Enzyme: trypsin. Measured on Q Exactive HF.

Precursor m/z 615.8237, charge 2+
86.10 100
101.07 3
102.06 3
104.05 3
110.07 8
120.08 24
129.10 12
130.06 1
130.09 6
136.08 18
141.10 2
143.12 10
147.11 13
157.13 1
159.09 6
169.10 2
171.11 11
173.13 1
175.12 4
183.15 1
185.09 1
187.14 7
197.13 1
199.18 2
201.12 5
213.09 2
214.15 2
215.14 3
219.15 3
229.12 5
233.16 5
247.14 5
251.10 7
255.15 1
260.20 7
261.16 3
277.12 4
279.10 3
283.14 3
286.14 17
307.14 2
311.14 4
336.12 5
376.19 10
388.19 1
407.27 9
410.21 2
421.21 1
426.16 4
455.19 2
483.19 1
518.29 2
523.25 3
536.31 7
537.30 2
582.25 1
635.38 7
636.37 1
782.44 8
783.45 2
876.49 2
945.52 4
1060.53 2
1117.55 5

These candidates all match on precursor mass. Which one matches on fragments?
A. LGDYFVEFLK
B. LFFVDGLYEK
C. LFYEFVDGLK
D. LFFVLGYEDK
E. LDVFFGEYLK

A - LGDYFVEFLK. Ion types: b and y; matched: 11 for A, 3 for B, 4 for C, 3 for D and 4 for E.

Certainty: near certain, 99%
Fragment assignments:
mz,ion
86.10,imm. L/I
120.08,imm. F
136.08,imm. Y
286.14,b3
147.11,y1
129.10,y1-H2O
171.11,b2
376.19,int FVE
143.12,a2
407.27,y3
782.44,y6
536.31,y4
251.10,int DY-CO
260.20,y2
635.38,y5
130.09,y1-NH3
1117.55,y9
336.12,int GDY
229.12,int VE
201.12,int VE-CO
247.14,int FV
233.16,int FL-CO
945.52,y7
277.12,int EF
311.14,int YF
426.16,int DYF
102.06,imm. E
219.15,int FV-CO
261.16,int FL
283.14,int YF-CO
279.10,int DY
523.25,int FVEF
410.21,int YFV
518.29,y4-H2O
1060.53,y8
483.19,int GDYF